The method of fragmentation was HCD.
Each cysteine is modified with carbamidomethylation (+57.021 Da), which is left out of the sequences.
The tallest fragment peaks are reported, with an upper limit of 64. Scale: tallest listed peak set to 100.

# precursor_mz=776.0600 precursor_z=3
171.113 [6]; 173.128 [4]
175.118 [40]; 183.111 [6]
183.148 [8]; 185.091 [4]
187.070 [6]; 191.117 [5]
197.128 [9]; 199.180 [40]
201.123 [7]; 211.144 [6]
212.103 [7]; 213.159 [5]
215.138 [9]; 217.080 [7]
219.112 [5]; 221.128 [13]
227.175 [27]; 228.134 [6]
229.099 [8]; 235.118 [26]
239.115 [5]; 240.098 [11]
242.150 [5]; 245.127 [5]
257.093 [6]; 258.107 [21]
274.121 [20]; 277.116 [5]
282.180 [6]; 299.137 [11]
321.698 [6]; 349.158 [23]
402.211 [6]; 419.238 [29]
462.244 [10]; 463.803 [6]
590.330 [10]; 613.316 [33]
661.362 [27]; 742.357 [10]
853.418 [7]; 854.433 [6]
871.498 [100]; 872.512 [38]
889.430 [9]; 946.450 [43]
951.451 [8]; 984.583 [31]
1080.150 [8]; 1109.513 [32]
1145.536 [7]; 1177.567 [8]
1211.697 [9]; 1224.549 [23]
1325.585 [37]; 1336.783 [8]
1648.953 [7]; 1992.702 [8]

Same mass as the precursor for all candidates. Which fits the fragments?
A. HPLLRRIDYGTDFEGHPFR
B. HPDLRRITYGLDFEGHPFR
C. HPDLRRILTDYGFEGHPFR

Answer: C, HPDLRRILTDYGFEGHPFR. Matched ions (b and y): 7 for A, 7 for B and 11 for C.

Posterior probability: 0.99
Peak annotations: 946.450 = y8 | 175.118 = y1 | 199.180 = IL-CO internal | 1325.585 = y11 | 613.316 = y5 | 1109.513 = y9 | 419.238 = y3 | 227.175 = IL internal | 235.118 = b2 | 1224.549 = y10 | 742.357 = y6 | 889.430 = y7 | 197.128 = LT-H2O internal | 215.138 = LT internal | 217.080 = TD internal | 854.433 = y14(2+) | 402.211 = y3-NH3 | 187.070 = EG internal | 277.116 = FE internal | 245.127 = PF internal